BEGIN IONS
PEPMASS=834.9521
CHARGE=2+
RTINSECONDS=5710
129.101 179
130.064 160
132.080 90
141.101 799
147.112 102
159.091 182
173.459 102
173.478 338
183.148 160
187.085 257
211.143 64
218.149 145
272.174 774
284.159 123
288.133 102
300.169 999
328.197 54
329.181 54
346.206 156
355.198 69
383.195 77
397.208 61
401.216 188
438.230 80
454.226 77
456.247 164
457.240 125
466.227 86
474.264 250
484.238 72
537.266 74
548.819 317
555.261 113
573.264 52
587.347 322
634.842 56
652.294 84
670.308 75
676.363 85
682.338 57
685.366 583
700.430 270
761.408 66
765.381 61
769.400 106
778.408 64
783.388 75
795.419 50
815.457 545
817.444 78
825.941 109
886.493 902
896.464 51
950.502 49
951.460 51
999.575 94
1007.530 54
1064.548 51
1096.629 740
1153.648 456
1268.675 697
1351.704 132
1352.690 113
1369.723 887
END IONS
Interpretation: LWTN(deam)GPIADILQQAK
Conf.: 0.99
Modifications: deamidation on N4 | Calculated monoisotopic mass: 1667.8883 Da | Share of listed intensity explained: 76% | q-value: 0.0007 | Taxon: Labeo rohita | Precursor neutral mass: 1667.890 Da
Identified fragments: 147.11 = y1, 218.15 = y2, 346.21 = y3, 474.26 = y4, 587.35 = y5, 700.43 = y6, 815.46 = y7, 886.49 = y8, 999.58 = y9, 1096.63 = y10, 548.82 = y10^2+, 1153.65 = y11, 1268.68 = y12, 634.84 = y12^2+, 1369.72 = y13, 685.37 = y13^2+, 778.41 = y14^2+, 300.17 = b2, 401.22 = b3, 573.26 = b5, 670.31 = b6, 129.10 = y1-18, 328.20 = y3-18, 329.18 = y3-17, 457.24 = y4-17, 1351.70 = y13-18, 1352.69 = y13-17, 676.36 = y13-18^2+, 769.40 = y14-18^2+, 765.38 = b7-18, 951.46 = b9-18, 272.17 = a2, 825.94 = p-18^2+, 183.15 = int PI-28, 211.14 = int PI, 288.13 = int WT, 397.21 = int PIAD, 159.09 = imm(W)

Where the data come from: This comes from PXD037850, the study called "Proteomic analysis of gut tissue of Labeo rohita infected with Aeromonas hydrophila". The sample analysed here came from Labeo rohita. The sample: material: intestine tissue; treatment: vehicle (PBS injection); time: 48 hours post infection. The peptides come from proteins digested with trypsin. The instrument in this experiment was Orbitrap Fusion; ions were fragmented by HCD.